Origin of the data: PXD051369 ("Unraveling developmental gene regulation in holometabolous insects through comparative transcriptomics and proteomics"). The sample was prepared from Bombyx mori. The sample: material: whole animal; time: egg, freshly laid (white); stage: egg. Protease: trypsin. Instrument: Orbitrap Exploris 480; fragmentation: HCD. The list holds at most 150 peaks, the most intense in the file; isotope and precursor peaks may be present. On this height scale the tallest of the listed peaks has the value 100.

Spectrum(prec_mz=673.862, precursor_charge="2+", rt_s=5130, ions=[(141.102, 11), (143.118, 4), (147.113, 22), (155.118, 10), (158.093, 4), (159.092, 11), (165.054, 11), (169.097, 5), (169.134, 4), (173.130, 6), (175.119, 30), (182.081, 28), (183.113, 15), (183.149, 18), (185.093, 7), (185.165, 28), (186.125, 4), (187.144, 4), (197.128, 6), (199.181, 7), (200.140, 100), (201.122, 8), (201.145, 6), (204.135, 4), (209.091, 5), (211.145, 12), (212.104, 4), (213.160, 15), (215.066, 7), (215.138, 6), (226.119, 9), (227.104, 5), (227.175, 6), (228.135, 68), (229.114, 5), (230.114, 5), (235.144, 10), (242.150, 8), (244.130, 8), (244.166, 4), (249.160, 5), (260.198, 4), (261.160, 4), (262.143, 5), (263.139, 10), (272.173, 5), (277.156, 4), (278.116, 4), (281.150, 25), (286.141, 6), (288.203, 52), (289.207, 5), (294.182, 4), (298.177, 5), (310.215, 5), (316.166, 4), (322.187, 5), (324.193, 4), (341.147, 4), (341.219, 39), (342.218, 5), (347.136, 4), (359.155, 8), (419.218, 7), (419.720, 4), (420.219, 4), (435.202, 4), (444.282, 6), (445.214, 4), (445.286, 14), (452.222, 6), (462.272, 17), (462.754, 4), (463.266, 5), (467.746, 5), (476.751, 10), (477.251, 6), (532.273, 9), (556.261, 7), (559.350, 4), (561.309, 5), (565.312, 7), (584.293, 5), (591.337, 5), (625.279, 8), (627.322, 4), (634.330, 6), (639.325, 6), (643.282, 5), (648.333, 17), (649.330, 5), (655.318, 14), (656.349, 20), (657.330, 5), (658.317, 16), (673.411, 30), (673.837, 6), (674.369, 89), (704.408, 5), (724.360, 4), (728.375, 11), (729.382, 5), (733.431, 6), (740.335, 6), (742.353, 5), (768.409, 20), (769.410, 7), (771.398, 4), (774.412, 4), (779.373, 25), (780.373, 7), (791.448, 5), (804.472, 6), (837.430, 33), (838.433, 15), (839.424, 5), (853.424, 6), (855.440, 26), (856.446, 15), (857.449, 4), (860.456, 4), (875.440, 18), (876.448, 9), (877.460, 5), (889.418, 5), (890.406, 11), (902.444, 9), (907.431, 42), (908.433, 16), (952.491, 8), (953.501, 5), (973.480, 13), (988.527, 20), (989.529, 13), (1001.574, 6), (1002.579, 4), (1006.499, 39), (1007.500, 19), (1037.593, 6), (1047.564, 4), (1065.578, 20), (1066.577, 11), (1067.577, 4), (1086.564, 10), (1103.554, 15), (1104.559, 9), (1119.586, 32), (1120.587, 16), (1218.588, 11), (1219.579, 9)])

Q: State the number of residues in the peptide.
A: 12 residues long.

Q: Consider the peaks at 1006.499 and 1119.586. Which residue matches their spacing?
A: The interval measures 113.087 and matches leucine or isoleucine (L/I), residue mass 113.084.

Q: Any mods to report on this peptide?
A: No modification to report.

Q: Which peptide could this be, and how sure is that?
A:
1. NILVQMSSADIR - near certain

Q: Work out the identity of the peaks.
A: 158.09 -> y1-NH3, 175.12 -> y1, 200.14 -> a2, 201.15 -> a2 M+1, 228.14 -> b2, 288.20 -> y2, 289.21 -> y2 M+1, 324.19 -> b3-NH3, 341.22 -> b3, 347.14 -> internal-QMS, 445.21 -> y8-H2O 2+, 648.33 -> y6, 768.41 -> b7-H2O, 769.41 -> b7-H2O M+1, 779.37 -> y7, 780.37 -> y7 M+1, 855.44 -> b8-H2O, 856.45 -> b8-H2O M+1, 857.45 -> b8-H2O M+2, 889.42 -> y8-H2O, 890.41 -> y8-NH3, 907.43 -> y8, 908.43 -> y8 M+1, 1006.50 -> y9, 1007.50 -> y9 M+1, 1119.59 -> y10, 1120.59 -> y10 M+1